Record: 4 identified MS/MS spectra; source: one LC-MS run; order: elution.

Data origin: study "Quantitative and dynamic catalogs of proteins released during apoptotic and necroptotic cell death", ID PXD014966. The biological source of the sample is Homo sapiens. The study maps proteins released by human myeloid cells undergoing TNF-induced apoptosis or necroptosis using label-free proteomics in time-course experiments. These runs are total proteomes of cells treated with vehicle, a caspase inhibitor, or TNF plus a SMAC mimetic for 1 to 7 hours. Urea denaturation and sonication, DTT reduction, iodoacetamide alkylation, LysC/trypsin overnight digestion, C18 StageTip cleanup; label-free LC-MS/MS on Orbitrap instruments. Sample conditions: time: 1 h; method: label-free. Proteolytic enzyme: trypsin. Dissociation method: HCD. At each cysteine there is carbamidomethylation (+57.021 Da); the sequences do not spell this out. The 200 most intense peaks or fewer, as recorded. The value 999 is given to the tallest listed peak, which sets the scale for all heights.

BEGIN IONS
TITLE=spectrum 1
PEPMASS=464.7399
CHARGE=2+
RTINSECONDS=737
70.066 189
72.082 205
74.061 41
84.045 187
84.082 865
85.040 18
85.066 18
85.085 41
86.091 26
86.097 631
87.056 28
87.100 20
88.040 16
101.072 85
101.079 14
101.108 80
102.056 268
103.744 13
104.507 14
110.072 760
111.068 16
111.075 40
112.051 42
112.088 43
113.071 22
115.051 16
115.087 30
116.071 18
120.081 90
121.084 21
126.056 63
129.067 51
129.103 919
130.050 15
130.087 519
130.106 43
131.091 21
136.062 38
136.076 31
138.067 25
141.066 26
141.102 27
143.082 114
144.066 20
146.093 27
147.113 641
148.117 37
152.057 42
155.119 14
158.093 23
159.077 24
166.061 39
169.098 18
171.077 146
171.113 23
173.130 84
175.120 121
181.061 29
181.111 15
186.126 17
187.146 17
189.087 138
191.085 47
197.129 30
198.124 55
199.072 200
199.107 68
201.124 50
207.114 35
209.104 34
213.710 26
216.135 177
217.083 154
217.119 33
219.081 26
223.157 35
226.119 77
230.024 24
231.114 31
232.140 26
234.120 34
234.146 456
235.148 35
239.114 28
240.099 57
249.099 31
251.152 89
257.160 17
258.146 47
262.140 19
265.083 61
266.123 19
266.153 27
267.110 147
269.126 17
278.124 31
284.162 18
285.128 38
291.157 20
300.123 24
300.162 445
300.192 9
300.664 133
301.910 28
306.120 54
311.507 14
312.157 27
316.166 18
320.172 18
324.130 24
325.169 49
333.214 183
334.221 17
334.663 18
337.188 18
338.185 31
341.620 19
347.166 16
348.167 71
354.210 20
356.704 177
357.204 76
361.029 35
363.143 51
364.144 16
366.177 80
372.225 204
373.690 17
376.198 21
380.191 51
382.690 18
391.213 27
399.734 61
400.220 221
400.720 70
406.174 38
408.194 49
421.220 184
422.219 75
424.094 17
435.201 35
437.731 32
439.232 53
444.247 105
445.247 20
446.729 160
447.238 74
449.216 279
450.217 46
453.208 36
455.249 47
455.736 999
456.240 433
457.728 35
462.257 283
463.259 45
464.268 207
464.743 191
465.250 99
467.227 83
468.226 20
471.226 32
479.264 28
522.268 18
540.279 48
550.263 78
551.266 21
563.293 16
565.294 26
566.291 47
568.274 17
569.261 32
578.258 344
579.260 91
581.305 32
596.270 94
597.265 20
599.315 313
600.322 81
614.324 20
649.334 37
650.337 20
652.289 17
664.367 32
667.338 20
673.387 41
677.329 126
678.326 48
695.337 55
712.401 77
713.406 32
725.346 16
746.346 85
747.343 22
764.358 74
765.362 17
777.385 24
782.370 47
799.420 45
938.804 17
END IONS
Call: ESLHEVSK (99%)
Bonds covered: 7 of 7
Protein: Mitochondrial import inner membrane translocase subunit TIM44 (TIMM44, O43615)
Fragment annotation: imm V 72.082; imm E-18 84.045; imm K-17 84.082; imm K-17+i 85.085; imm L/I 86.097; imm L/I+i 87.100; imm K 101.108; a1 102.056; imm H 110.072; imm H+i 111.075; y1-18 129.103; y1-17 130.087; y1-18+i 130.106; y1-17+i 131.091; y1 147.113; y1+i 148.117; internal SL-28 173.130; a2 189.087; b2-18 199.072; internal SL 201.124; y2-18 216.135; b2 217.083; y2-17 217.119; internal LH-28 223.157; y2 234.146; y2+i 235.148; internal HE-28 239.114; internal HE-18 249.099; internal LH 251.152; internal HE 267.110; y5-18(2+) 291.157; y5(2+) 300.162; y5(2+)+i 300.664; b3-18 312.157; internal SLH-18 320.172; y3 333.214; y3+i 334.221; internal SLH 338.185; internal HEV-18 348.167; y6(2+) 356.704; y6(2+)+i 357.204; internal HEV 366.177; internal LHE 380.191; y7-18(2+) 391.213; y7(2+) 400.220; y7(2+)+i 400.720; a4 439.232; y4-18 444.247; y4-18+i 445.247; b4-18 449.216; b4-18+i 450.217; internal HEVS 453.208; precursor-18(2+) 455.736; precursor-18(2+)+i 456.240; y4 462.257; y4+i 463.259; precursor(2+) 464.743; b4 467.227; b4+i 468.226; internal LHEV 479.264; a5 568.274; b5-18 578.258; b5-18+i 579.260; y5-18 581.305; b5 596.270; y5 599.315; y5+i 600.322; b6-18 677.329; b6-18+i 678.326; b6 695.337; y6 712.401; y6+i 713.406; b7-18 764.358; b7-18+i 765.362; b7 782.370

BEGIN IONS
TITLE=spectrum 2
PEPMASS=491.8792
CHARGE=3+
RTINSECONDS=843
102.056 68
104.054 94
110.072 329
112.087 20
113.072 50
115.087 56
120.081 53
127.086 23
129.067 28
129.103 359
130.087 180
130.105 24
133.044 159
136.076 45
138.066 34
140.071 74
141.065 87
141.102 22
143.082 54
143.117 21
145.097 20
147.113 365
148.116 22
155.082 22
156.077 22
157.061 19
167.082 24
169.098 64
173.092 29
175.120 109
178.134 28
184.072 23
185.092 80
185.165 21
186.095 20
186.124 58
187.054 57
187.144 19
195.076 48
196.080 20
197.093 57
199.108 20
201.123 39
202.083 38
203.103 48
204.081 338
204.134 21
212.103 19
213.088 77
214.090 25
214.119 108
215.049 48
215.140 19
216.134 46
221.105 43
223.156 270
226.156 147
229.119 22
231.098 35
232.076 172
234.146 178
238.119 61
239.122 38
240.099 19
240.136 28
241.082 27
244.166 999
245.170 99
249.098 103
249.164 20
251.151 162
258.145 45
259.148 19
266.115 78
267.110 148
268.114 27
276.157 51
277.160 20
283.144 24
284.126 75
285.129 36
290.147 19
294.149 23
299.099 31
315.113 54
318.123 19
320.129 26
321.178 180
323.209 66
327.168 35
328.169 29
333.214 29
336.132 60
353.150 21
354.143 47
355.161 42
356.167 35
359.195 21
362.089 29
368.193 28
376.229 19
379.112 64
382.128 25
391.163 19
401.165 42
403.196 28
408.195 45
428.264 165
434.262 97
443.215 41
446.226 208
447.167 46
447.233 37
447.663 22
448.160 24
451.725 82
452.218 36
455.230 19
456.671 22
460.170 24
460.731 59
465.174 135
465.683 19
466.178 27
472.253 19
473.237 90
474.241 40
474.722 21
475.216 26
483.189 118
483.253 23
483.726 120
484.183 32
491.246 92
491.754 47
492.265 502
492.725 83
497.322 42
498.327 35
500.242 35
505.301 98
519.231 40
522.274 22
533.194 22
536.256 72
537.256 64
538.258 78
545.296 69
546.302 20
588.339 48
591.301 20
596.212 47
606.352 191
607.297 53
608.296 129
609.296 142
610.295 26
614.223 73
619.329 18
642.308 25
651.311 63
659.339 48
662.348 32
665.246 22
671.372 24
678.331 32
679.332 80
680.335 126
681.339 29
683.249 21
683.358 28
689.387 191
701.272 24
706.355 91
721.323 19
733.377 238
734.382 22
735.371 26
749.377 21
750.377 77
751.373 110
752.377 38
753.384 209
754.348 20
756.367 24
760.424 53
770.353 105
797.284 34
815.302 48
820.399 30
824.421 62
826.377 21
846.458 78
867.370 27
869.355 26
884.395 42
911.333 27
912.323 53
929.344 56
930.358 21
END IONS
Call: EHSEMSNNVSDPK (99%)
Bonds covered: 10 of 12
Protein: DNA-binding protein SATB1 (SATB1, Q01826)
Fragment annotation: a1 102.056; imm M 104.054; imm H 110.072; y1-18 129.103; y1-17 130.087; y1-18+i 130.105; y1 147.113; y1+i 148.116; y2-18 226.156; y2 244.166; y2+i 245.170; b2-18 249.098; b2 267.110; b2+i 268.114; b3-18 336.132; b3 354.143; y3 359.195; y4 446.226; internal MSNN 447.167; y4+i 447.233; b8(2+) 465.174; b4 483.189; y5 545.296; y5+i 546.302; b5-18 596.212; b5 614.223; y6-17 642.308; y6 659.339; b6-18 683.249; b7-18 797.284; b7 815.302; b8-18 911.333; b8-17 912.323; b8 929.344
Likely interfering peptide: CAM[Oxidation]TALSSK [z=2] - b2 232.076; y2 234.146; y3 321.178; b3 379.112; y4 434.262; y5 505.301; y6 606.352; y7 753.384; y8 824.421

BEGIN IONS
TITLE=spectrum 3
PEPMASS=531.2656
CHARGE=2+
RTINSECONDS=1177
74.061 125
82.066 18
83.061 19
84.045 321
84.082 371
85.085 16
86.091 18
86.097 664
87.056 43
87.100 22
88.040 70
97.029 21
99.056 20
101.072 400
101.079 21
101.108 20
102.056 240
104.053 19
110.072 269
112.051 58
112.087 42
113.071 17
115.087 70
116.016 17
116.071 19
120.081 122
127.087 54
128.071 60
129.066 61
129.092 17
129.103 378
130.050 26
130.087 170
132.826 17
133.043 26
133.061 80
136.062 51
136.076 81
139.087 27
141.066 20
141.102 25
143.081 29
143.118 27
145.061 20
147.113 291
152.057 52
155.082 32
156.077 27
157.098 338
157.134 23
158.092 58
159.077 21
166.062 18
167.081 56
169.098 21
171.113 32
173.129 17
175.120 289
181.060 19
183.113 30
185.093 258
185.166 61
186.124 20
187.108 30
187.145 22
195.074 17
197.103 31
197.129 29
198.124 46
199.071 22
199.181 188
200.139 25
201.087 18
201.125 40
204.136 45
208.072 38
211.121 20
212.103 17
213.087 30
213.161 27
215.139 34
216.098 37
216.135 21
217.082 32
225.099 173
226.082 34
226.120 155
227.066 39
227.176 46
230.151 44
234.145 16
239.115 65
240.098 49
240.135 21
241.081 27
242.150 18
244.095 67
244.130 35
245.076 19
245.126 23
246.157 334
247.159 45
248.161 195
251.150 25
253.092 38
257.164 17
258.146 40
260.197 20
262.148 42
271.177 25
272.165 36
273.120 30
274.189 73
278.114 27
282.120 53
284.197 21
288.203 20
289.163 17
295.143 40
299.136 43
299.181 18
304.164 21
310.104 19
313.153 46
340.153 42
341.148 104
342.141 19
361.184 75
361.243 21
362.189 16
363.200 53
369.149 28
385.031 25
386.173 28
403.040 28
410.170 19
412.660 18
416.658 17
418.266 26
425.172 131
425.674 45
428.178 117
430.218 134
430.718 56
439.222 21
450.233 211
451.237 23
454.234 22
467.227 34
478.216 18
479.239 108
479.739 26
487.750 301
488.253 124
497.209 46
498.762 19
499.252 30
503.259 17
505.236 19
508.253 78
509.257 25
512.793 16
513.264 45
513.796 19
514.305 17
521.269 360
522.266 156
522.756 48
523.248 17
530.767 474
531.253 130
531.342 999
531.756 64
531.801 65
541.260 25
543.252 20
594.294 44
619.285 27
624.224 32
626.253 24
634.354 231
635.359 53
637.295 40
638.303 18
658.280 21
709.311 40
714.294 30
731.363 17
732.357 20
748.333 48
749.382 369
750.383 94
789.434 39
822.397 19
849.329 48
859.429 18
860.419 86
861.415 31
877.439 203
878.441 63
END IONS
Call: SPQDLASTSR (99%)
Bonds covered: 9 of 9
Protein: Chromobox protein homolog 8 (CBX8, Q9HC52)
Fragment annotation: imm T 74.061; imm Q-17 84.045; imm L/I 86.097; imm L/I+i 87.100; imm D 88.040; imm Q 101.072; imm R-17 112.087; a2 157.098; y1-17 158.092; b2-18 167.081; y1 175.120; b2 185.093; y2-17 245.126; y2 262.148; b3-18 295.143; b3 313.153; internal PQD 341.148; y3 363.200; b4-18 410.170; b4 428.178; y8-18(2+) 430.218; y8-18(2+)+i 430.718; y8(2+) 439.222; y4 450.233; y4+i 451.237; internal PQDL 454.234; y9-17(2+) 479.239; y9-17(2+)+i 479.739; y9(2+) 487.750; y9(2+)+i 488.253; y5-18 503.259; a5 513.264; y5 521.269; precursor-18(2+) 522.266; precursor-17(2+) 522.756; b5-18 523.248; b5 541.260; b6-18 594.294; y6 634.354; y6+i 635.359; y7-18 731.363; y7-17 732.357; y7 749.382; y7+i 750.383; y8-18 859.429; y8-17 860.419; y8-17+i 861.415; y8 877.439; y8+i 878.441

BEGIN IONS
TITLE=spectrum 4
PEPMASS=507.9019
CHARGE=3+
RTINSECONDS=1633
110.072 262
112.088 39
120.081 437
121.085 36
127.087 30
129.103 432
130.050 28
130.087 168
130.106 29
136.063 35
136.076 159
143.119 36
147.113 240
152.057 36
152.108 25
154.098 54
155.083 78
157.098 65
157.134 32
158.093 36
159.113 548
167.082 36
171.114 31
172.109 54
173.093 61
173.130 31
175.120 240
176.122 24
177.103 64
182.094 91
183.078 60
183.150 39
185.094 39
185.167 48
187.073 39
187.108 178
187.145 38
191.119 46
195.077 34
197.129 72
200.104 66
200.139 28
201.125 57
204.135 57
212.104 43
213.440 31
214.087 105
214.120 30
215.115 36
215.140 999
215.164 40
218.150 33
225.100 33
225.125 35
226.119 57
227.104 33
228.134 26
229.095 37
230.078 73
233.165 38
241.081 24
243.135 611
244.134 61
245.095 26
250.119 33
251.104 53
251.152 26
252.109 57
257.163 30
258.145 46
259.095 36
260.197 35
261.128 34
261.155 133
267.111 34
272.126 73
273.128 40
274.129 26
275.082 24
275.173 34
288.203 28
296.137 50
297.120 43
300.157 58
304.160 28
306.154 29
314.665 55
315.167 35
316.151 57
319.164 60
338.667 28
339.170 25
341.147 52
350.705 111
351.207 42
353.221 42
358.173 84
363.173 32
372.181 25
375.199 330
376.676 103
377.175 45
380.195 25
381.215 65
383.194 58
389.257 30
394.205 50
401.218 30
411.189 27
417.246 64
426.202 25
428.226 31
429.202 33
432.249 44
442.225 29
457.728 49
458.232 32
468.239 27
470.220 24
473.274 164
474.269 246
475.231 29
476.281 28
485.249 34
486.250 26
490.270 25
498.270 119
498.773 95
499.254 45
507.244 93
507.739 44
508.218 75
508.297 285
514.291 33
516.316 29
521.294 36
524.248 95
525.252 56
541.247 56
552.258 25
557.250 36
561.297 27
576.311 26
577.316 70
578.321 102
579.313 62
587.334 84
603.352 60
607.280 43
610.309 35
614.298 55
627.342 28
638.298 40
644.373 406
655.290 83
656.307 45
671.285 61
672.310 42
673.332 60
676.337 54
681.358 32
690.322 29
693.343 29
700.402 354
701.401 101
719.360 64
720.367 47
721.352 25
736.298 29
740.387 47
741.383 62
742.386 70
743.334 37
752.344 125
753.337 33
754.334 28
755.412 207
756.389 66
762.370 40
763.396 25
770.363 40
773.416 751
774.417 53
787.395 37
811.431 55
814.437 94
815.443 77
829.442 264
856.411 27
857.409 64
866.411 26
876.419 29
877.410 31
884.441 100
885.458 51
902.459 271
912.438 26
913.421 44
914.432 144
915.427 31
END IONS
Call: FANHSVNPNCYAK (99%)
Bonds covered: 8 of 12
Fragment annotation: imm H 110.072; imm F 120.081; imm F+i 121.085; y1-18 129.103; y1-17 130.087; y1-18+i 130.106; imm Y 136.076; y1 147.113; a2 191.119; y2-18 200.139; y2-17 201.125; y2 218.150; y6(2+) 376.676; y6(2+)+i 377.175; y3 381.215; a4 442.225; b4 470.220; y4 541.247; b5 557.250; y5 655.290; y6 752.344; b7-17 753.337; b7-17+i 754.334; b7 770.363
Likely interfering peptide: QANPSVLER [z=2] - y1 175.120; b2 200.104; y2 304.160; y3 417.246; y4 516.316; y5 603.352; y6 700.402